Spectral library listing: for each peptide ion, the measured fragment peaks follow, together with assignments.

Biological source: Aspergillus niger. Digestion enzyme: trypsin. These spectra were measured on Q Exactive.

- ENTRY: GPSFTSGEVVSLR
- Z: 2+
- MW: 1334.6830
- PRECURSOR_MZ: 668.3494
idx	Product m/z	I	ion
1	97.028	16
2	101.071	13
3	104.107	31
4	106.029	13
5	109.029	12
6	110.071	19
7	115.086	7
8	116.071	28
9	120.081	69	imm F
10	124.039	23
11	127.039	21
12	127.086	88	a2
13	129.102	29
14	130.049	6
15	130.065	5
16	134.992	6
17	136.075	56
18	143.117	6
19	145.060	4	SG internal
20	149.045	21
21	151.038	5
22	155.081	63	b2
23	157.097	11	PS-CO internal
24	158.092	5	y1-NH3
25	159.091	14
26	167.056	37
27	167.081	13	PS-H2O internal
28	171.075	7
29	173.056	5
30	173.091	6
31	173.128	18	SL-CO internal
32	175.119	44	y1
33	177.054	24
34	183.148	6
35	184.073	59
36	185.092	14	PS internal
37	187.107	7	VS internal
38	193.096	11
39	197.091	17
40	199.179	21
41	201.123	17	SL internal
42	205.046	5
43	207.112	12
44	211.142	6
45	213.123	27
46	217.132	5
47	221.084	7
48	221.127	6	FT-CO internal
49	224.102	54	b3-H2O
50	225.042	16
51	227.175	12
52	228.133	4
53	235.144	5
54	239.094	16
55	240.133	4
56	242.091	5
57	242.112	54	b3
58	242.149	5
59	249.123	5	FT internal
60	250.069	4
61	261.123	4
62	261.158	4
63	263.138	6
64	265.118	4
65	268.081	37
66	274.102	6	SGE internal
67	285.008	13
68	288.201	12	y2
69	299.059	14
70	314.151	4
71	325.149	6
72	341.017	5
73	341.217	6
74	343.172	15
75	351.085	6
76	358.207	12	y3-NH3
77	359.027	44
78	361.023	7
79	361.186	16
80	373.171	6	SGEV internal
81	375.233	21	y3
82	418.991	5
83	456.206	5
84	474.303	19	y4
85	535.066	5
86	553.078	4
87	573.367	30	y5
88	582.304	5	y11-H2O++
89	702.408	13	y6
90	759.433	46	y7
91	828.450	10	y8-H2O
92	846.463	100	y8
93	903.480	12
94	929.494	13	y9-H2O
95	947.512	100	y9
96	947.704	4
97	957.485	4
98	1094.578	34	y10
99	1163.601	5	y11-H2O
100	1181.606	53	y11
END
Match probability: 0.99

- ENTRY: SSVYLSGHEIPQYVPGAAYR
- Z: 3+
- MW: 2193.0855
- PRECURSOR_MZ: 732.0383
idx	Product m/z	I	ion
1	151.039	2
2	155.033	1
3	155.081	6	PG internal
4	157.060	2	b2-H2O
5	158.092	2	y1-NH3
6	159.078	2
7	159.091	23
8	167.020	1
9	173.055	2
10	173.128	2	LS-CO internal
11	175.071	2	b2
12	175.119	13	y1
13	177.054	6
14	181.049	2
15	183.112	2	LS-H2O internal
16	183.148	2
17	184.073	23
18	185.092	1
19	195.087	2	GH internal
20	198.123	6	PQ-CO internal
21	199.179	2
22	200.102	1	GAA internal
23	200.139	2
24	201.123	2	LS internal
25	211.108	2
26	213.123	2
27	215.138	2
28	226.118	36	PQ internal
29	228.134	21
30	229.117	2
31	235.143	6	VY-CO internal
32	244.128	7
33	250.070	3
34	256.129	12	b3-H2O
35	259.106	7
36	263.138	6	VY internal
37	264.108	1	SGH-H2O internal
38	267.108	2	HE internal
39	268.017	5
40	268.080	16
41	269.160	5
42	270.122	2
43	272.123	20
44	274.138	3	b3
45	275.101	2
46	276.135	4
47	282.117	4	SGH internal
48	283.143	15
49	292.126	2	QY internal
50	293.112	2
51	296.195	2
52	297.124	6
53	297.155	11	PGAA internal
54	311.137	5
55	317.668	13	y6++
56	321.157	2	y2-NH3
57	324.128	6	GHE internal
58	332.162	1
59	341.217	4
60	344.159	2
61	381.100	9
62	386.214	2
63	389.179	13	PQY internal
64	409.217	2	y3
65	411.161	11	SGHE internal
66	422.156	2
67	432.223	3
68	436.182	2
69	437.205	2	b4
70	460.212	3
71	480.255	2	y4
72	488.243	2
73	496.246	2
74	506.229	1
75	524.244	13
76	537.277	17	y5
77	558.269	2
78	574.293	2
79	609.327	1	y11-NH3++
80	617.303	7	y6-NH3
81	634.328	100	y6
82	637.327	6	b6
83	687.305	10
84	772.393	2
85	800.388	5
86	803.397	6	a8
87	804.414	1
88	831.396	7	b8
89	896.455	13	y8
90	899.446	1
91	932.441	2	a9
92	960.437	25	b9
93	1007.488	2	y9-NH3
94	1024.512	1	y9
95	1025.515	2
96	1045.522	5	y19-NH3++
97	1073.525	22	b10
98	1075.526	2
99	1121.571	18	y10
100	1298.627	7	b12
END
Match probability: 0.99